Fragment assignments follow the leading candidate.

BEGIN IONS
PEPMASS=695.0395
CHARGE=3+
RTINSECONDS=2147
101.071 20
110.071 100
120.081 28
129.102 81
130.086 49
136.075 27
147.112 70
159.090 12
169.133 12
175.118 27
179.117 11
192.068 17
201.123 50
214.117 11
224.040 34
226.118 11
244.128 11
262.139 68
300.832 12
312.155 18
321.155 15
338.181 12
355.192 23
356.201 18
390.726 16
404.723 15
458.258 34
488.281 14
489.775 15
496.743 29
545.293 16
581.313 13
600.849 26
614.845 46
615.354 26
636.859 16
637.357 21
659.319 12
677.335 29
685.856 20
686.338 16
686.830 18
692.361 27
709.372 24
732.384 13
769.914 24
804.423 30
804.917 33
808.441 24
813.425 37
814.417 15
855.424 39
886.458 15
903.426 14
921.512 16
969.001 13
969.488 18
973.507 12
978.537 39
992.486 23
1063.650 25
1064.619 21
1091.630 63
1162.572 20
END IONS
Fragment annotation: y1 147.112; y2 262.139; y4 458.258; y5 545.293; y6 692.361; y7 855.424; y8 992.486; y8^2 496.743; y10 1162.572; b3 356.201; b5 581.313; b6 709.372; b6^2 355.192; b7 808.441; b7^2 404.723; b8 921.512; b9 978.537; b9^2 489.775; b10 1091.630; b11^2 614.845; b13^2 769.914; b14^2 813.425; b17^2 969.001; y1-H2O 129.102; y1-NH3 130.086; y2-H2O 244.128; b14-H2O^2 804.423; b14-NH3^2 804.917; int. PQ 226.118; int. PVD 312.155; Q immonium 101.071; H immonium 110.071; F immonium 120.081; Y immonium 136.075
Interpretation: AQRPQQVIGLHYFSPVDK, 99%
Elemental formula: C95H147N27O26; Calculated monoisotopic mass: 2082.1011 Da; Precursor error: -2.1 ppm; Backbone bonds with an ion: 13 of 17; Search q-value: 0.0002; Measured neutral mass: 2082.097 Da; Residues whose order the peaks leave open: A1-R3, P4-Q5, P15-V16

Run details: Cleavage enzyme: trypsin. Data acquired on Q Exactive HF.